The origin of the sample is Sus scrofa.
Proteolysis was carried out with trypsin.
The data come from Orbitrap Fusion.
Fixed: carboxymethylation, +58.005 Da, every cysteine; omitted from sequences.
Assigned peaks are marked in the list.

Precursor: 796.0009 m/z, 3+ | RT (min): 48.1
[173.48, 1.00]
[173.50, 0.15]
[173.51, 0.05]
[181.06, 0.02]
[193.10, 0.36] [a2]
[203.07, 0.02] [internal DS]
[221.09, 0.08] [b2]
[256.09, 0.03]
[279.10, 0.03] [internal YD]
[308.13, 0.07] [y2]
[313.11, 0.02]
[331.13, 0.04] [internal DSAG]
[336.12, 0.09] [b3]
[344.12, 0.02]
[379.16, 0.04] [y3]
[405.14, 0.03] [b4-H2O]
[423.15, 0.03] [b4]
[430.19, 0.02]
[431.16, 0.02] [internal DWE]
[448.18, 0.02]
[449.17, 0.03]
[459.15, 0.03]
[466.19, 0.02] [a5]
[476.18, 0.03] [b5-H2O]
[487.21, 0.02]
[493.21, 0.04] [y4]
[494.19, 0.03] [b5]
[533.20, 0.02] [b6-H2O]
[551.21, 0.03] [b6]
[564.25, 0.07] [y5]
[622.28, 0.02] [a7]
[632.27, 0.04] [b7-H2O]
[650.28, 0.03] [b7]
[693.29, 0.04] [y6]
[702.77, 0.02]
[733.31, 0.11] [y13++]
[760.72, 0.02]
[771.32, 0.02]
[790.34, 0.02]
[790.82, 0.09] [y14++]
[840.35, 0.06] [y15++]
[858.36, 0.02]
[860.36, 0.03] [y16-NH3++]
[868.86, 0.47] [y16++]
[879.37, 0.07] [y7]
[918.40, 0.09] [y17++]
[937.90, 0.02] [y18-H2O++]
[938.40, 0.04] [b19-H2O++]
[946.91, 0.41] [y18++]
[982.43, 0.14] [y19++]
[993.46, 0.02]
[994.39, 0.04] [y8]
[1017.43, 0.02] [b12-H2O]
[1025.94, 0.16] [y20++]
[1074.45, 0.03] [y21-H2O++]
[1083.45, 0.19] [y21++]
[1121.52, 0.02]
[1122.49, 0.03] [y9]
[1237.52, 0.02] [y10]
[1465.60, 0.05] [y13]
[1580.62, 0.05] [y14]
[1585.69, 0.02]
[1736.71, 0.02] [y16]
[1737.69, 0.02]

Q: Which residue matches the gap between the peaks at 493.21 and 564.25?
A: The spacing comes out at 71.04. That corresponds to alanine (A), residue mass 71.04.

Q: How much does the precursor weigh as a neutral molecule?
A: The calculation (m/z − 1.00728) × 3 returns 2384.981 Da.

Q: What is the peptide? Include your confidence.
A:
1. GYDSAGVGVDGGNDKDWEANACK [99%]

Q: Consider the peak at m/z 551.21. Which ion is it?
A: m/z 551.21 is b6: the first 6 residues (GYDSAG), charge 1+.